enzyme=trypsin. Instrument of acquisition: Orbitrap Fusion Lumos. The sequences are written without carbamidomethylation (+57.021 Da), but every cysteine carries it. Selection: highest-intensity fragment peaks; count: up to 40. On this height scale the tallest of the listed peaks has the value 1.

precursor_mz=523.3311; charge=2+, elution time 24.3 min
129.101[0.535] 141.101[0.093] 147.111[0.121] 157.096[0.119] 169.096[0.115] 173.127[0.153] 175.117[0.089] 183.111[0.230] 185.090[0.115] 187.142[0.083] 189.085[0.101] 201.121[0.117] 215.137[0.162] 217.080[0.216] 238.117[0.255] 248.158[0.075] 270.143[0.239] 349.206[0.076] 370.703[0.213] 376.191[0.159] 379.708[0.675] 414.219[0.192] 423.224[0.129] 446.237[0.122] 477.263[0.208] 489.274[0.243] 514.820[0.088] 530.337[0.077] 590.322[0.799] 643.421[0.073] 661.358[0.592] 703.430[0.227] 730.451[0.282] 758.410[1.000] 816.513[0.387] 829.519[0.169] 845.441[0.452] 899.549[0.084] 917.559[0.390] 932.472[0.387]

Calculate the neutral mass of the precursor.
Computed: 1044.648 Da. Method: (m/z − 1.00728) × 2.

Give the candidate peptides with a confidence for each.
KTLLLGATTK - 99%

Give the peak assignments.
147.111 is y(1) +K, 248.158 is y(2) +T, 349.206 is y(3) +T, 477.263 is y(5) +GA, 703.430 is y(7) +LL, 816.513 is y(8) +L, 917.559 is y(9) +T, 899.549 is b(9), 129.101 is y(1)-H2O, 514.820 is precursor-NH3²⁺
Likely interfering peptide: LSSPATLNSR, 2+, precursor 523.28. Ions: 175.117 is y(1), 201.121 is b(2), 376.191 is y(3), 489.274 is y(4), 590.322 is y(5), 661.358 is y(6), 758.410 is y(7), 845.441 is y(8), 932.472 is y(9)